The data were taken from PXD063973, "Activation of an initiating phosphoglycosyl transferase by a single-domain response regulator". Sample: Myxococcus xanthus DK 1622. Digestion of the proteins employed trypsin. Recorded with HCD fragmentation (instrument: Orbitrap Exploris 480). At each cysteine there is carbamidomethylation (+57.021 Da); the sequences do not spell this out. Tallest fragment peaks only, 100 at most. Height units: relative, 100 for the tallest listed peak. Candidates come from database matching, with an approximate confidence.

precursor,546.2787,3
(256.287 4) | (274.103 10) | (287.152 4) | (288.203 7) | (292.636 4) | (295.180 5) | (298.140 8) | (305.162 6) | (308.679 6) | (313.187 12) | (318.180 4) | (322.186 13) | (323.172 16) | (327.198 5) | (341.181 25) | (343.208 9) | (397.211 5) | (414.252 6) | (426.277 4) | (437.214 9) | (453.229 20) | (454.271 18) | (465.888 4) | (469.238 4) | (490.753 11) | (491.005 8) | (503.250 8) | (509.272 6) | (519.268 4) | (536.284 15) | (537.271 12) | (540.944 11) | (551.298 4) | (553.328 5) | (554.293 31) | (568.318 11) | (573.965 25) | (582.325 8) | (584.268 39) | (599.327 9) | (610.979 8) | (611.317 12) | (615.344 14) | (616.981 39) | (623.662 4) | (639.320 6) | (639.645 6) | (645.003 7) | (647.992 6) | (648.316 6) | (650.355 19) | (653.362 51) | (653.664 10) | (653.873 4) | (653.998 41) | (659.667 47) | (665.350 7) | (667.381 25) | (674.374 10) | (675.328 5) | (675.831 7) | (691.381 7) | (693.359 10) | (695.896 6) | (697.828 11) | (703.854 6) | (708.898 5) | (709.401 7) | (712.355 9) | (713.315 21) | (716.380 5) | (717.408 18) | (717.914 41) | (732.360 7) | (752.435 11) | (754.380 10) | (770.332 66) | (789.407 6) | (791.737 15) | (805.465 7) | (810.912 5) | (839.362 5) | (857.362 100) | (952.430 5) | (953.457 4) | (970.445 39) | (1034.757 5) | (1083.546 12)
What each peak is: y7 (857.362) | y6 (770.332) | y8 (970.445) | y4 (584.268) | b6 (554.293) | b7 (667.381) | PGSV internal (341.181) | y5 (713.315) | y3 (453.229) | b7-NH3 (650.355) | b6-H2O (536.284) | y2 (322.186) | b6-NH3 (537.271) | y9 (1083.546) | SGE internal (274.103) | y13(2+) (712.355) | b5-H2O (437.214) | y2-NH3 (305.162) | y13-NH3(2+) (703.854) | y8-H2O (952.430) | y7-H2O (839.362) | y4(2+) (292.636)
What it could be:
1. VNPGSVILSGEMMFR (confidence 0.99)
PTMs: none | Elemental formula: C71H117N19O21S2 | Cleavages seen: 9 of 14 | Source protein: Isocitrate dehydrogenase [NADP] (icd, Q1D6J3) | Protein positions: 362-376 | Neutral mass: 1635.814 Da | Order not fixed by the main ion series: V1-N2, P3-V6, F14-R15